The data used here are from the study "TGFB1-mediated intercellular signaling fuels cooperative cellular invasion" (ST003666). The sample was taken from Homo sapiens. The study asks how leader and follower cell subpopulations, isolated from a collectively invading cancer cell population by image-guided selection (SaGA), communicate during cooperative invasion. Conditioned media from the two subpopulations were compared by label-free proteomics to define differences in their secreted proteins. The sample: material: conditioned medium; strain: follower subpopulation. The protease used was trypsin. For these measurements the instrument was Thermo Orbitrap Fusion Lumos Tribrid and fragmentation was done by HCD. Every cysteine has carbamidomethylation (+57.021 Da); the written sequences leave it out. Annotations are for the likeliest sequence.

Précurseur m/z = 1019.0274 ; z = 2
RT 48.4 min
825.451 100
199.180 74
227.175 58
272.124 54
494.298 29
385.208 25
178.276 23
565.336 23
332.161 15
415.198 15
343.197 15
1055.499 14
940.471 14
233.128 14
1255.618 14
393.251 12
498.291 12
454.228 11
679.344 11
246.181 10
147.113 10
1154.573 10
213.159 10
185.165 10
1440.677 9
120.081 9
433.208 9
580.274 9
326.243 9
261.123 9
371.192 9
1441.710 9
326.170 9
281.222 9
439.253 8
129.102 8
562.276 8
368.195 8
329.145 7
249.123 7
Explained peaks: 825.451 -> y_7 | 199.180 -> a_2 | 227.175 -> b_2 | 272.124 -> internal-VGD | 494.298 -> y_4 | 385.208 -> internal-LVGD | 565.336 -> y_5 | 332.161 -> internal-PYA | 1055.499 -> y_9 | 940.471 -> y_8 | 233.128 -> internal-PY-CO | 1255.618 -> y_11 | 393.251 -> y_3 | 498.291 -> b_5 | 679.344 -> internal-PYATFV | 246.181 -> y_2 | 147.113 -> y_1 | 1154.573 -> y_10 | 213.159 -> internal-LV | 185.165 -> internal-LV-CO | 120.081 -> imm(F) | 433.208 -> internal-PYAT | 580.274 -> internal-PYATF | 326.243 -> b_3 | 261.123 -> internal-PY | 371.192 -> internal-VGDV | 129.102 -> y_1-H2O | 329.145 -> internal-GDVG | 249.123 -> internal-TF
Ranking:
  ILVGDVGQTVDDPYATFVK	99%
Modifications: none | Calculated monoisotopic mass: 2036.0466 Da | Precursor error: -3.1 ppm | Source protein: Cofilin-1 (CFL1, P23528) | Termini: one end was not made by the enzyme